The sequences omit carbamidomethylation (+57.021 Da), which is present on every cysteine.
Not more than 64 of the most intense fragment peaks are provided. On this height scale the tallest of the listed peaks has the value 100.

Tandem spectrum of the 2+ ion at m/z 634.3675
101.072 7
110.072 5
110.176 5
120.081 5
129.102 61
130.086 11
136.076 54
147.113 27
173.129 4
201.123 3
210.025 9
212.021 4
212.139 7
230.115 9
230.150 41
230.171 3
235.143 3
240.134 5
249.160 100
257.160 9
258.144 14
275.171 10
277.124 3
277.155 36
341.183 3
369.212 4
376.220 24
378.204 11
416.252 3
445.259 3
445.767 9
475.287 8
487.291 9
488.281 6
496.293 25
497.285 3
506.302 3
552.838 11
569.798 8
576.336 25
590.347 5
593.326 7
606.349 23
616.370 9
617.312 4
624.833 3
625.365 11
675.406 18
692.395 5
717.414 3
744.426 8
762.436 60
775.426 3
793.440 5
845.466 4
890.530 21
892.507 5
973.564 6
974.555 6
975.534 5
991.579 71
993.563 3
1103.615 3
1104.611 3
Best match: YITKSVTVTQK
ID confidence: 99%
Modifications: none
Molecular formula: C57H98N14O18
Precursor mass error: +1.7 ppm
Share of listed intensity explained: 87%
Backbone bonds with an ion: 10 of 10
Protein match: Neurofilament medium polypeptide (NEFM, P07197)
Protein positions: 872-882
Taxon: Homo sapiens
Precursor neutral mass: 1266.720 Da
Peaks accounted for:
101.072 7 imm Q
110.072 5 ?
110.176 5 ?
120.081 5 ?
129.102 61 y1-H2O
130.086 11 y1-NH3
136.076 54 imm Y
147.113 27 y1
173.129 4 VT-CO internal
201.123 3 VT internal
210.025 9 ?
212.021 4 ?
212.139 7 TK-H2O internal
230.115 9 TQ internal
230.150 41 TK internal
230.171 3 ?
235.143 3 ?
240.134 5 ?
249.160 100 a2
257.160 9 y2-H2O
258.144 14 y2-NH3
275.171 10 y2
277.124 3 ?
277.155 36 b2
341.183 3 ?
369.212 4 ?
376.220 24 y3
378.204 11 b3
416.252 3 TKSV internal
445.259 3 ?
445.767 9 y8^2
475.287 8 y4
487.291 9 y9-H2O^2
488.281 6 b4-H2O
496.293 25 y9^2
497.285 3 b9^2
506.302 3 b4
552.838 11 y10^2
569.798 8 ?
576.336 25 y5
590.347 5 ?
593.326 7 b5
606.349 23 ?
616.370 9 ?
617.312 4 ?
624.833 3 ?
625.365 11 parent-H2O^2
675.406 18 y6
692.395 5 b6
717.414 3 ?
744.426 8 y7-H2O
762.436 60 y7
775.426 3 b7-H2O
793.440 5 b7
845.466 4 ?
890.530 21 y8
892.507 5 b8
973.564 6 y9-H2O
974.555 6 y9-NH3
975.534 5 ?
991.579 71 y9
993.563 3 b9
1103.615 3 b10-H2O
1104.611 3 b10-H2O iso1

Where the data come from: Taxonomy: Homo sapiens. Sample details: material: brain; extract: sarkosyl-insoluble fraction; clinical group: Parkinson's disease; method: label-free LC-MS/MS, Q Exactive Plus. Proteins were subjected to digestion with trypsin. Fragmentation technique: HCD.